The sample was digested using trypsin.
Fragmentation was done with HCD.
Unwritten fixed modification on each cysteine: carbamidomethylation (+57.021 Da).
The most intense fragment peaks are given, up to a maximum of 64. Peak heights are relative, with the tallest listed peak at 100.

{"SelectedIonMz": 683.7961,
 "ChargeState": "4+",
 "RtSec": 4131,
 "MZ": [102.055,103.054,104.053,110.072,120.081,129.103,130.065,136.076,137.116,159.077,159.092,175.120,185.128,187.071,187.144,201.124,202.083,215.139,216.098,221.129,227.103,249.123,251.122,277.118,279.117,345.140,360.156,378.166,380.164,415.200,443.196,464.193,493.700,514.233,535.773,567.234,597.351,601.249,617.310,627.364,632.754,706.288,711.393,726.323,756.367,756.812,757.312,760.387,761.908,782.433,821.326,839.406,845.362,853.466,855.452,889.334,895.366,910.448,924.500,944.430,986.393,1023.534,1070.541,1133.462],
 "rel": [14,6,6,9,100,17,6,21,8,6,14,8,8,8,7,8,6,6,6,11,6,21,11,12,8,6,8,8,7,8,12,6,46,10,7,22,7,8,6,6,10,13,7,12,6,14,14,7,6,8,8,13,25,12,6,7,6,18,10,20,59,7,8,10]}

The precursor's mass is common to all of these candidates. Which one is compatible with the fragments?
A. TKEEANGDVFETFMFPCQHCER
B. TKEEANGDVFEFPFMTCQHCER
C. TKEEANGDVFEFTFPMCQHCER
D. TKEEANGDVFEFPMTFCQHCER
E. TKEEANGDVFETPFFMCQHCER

Candidate A. Series b and y, matched ions: 14 for A, 8 for B, 9 for C, 8 for D and 9 for E.

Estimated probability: 99%
Identified fragments: 102.055 = imm(E), 104.053 = imm(M), 110.072 = imm(H), 120.081 = imm(F), 175.120 = y1, 221.129 = internal TF-CO, 249.123 = internal TF, 251.122 = internal FM-CO, 277.118 = internal FE, 279.117 = internal FM, 360.156 = internal FET-H2O, 378.166 = internal FET, 380.164 = internal TFM, 464.193 = y3, 493.700 = y7²⁺, 567.234 = y8²⁺, 601.249 = y4, 632.754 = y9²⁺, 706.288 = y10²⁺, 726.323 = b13-NH3²⁺, 756.812 = y11²⁺, 757.312 = y11²⁺ isotope, 821.326 = y12²⁺, 845.362 = b8, 889.334 = y6, 944.430 = b9, 986.393 = y7, 1133.462 = y8